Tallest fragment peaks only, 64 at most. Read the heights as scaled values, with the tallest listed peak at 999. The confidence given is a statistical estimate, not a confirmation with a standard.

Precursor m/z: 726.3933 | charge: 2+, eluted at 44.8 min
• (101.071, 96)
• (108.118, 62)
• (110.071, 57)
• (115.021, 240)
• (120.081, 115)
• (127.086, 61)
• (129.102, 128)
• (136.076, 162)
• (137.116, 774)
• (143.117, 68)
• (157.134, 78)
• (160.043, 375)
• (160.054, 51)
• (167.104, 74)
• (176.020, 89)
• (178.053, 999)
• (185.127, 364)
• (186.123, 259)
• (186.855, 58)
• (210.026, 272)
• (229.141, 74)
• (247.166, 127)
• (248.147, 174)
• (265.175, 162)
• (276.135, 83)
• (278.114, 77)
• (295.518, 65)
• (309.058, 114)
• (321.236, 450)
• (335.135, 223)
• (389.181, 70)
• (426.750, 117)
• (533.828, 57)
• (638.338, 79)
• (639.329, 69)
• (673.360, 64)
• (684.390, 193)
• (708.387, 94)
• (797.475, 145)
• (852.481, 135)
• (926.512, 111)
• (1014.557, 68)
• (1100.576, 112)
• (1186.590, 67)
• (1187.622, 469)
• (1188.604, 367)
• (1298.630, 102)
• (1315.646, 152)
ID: K[Label:13C(6)15N(2)]QSSSEISLAVER[Label:13C(6)15N(4)] - high
PTMs: a heavy SILAC label on K1 and a heavy SILAC label on R13 | Elemental formula: C47[13C]12H104N12[15N]6O23 | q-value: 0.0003 | Species: Homo sapiens | Observed mass: 1450.772 Da
Peak annotations: 185.127 [y1], 684.390 [y6], 797.475 [y7], 926.512 [y8], 1100.576 [y10], 1187.622 [y11], 265.175 [b2], 247.166 [b2-H2O], 248.147 [b2-NH3], 101.071 [immonium Q]

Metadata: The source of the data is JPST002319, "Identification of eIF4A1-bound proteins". The sample was prepared from Homo sapiens. Digestion was done with trypsin. Source instrument: Q Exactive.